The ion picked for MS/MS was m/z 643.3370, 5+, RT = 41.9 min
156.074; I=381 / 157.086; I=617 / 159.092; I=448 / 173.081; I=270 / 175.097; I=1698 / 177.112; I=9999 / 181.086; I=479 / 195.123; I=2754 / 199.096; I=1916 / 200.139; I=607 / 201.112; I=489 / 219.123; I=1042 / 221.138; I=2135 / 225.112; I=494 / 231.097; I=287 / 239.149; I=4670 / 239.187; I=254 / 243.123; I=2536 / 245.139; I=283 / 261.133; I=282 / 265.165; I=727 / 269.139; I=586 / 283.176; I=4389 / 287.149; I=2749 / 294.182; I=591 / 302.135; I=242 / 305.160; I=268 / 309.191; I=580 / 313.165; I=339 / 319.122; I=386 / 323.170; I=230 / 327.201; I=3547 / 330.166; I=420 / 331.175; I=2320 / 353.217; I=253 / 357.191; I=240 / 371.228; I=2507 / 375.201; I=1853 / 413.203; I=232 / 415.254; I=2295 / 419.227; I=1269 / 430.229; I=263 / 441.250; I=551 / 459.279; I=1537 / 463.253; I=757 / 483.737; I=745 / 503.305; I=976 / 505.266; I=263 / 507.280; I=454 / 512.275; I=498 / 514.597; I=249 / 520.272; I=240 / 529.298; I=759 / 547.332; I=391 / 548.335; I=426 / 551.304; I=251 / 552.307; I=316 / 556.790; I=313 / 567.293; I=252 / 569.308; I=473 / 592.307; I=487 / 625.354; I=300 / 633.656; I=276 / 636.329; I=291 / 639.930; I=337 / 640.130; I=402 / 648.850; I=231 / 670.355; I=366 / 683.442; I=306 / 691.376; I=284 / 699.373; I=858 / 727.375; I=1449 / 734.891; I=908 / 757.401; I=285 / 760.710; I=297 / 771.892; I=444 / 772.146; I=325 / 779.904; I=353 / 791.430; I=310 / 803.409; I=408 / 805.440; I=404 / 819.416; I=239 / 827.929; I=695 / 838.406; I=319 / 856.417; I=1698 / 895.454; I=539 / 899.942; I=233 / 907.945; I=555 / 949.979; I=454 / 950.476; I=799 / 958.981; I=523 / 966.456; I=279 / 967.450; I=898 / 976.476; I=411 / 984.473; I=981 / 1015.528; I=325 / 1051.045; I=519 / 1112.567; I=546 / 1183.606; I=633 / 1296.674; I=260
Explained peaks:
294.18  y2 +FK
441.25  y3 +F
569.31  y5 +GA
670.36  y6 +T
727.38  y7 +G
856.42  y8 +E
984.47  y9 +Q
1112.57  y10 +K
556.79  y10^2
1183.61  y11 +A
592.31  y11^2
648.85  y12^2 +I
699.37  y13^2 +T
734.89  y14^2 +A
827.93  y15^2 +W
907.95  y16^2 +C(+57.02)
976.48  y17^2 +H
760.71  y20^3 +NTL
803.41  y21^3 +K
895.45  y23^3 +IY
200.14  b2 +KA
430.23  b4 +TE
529.30  b5 +V
805.44  b7 +IY
779.90  b13^2
520.27  b13^3
958.98  b16^2 +WAT
1015.53  b17^2 +I
1051.05  b18^2 +A
838.41  y8-18
966.46  y9-18
967.45  y9-17
483.74  y9-18^2
819.42  y15-17^2
283.18  b3-18
413.20  b4-17
512.28  b5-17
625.35  b6-17
691.38  b12-17^2
899.94  b15-17^2
949.98  b16-18^2
950.48  b16-17^2
639.93  prec-17^5
302.14  internal ATE
330.17  internal TEV
505.27  internal EVIY
159.09  imm. W
640.13  prec-17^5 M+1
Assignment: KATEVIYKNTLHC(+57.02)WATIAKQEGTGAFFK
Confidence: 99%
PTMs: carbamidomethylation on C13 | Monoisotopic mass: 3211.6488 Da | Precursor mass error: -0.1 ppm | Backbone bonds with an ion: 20 of 27 | Protein match: ADP,ATP carrier protein (sesB, Q26365) | Protein's organism: Drosophila melanogaster | Order not fixed by the main ion series: K1-A2, T3-E4, I6-Y7, N9-L11, G24-A25, F27-K28

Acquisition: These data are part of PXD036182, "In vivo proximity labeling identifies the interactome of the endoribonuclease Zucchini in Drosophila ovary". Sample: Drosophila melanogaster. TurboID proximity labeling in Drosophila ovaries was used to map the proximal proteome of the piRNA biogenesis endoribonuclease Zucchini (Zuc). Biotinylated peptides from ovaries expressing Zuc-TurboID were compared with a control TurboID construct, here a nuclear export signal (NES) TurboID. Experimental condition: material: ovary; extract: streptavidin-enriched biotinylated peptides. Digested with trypsin. These are HCD spectra acquired on Orbitrap Eclipse.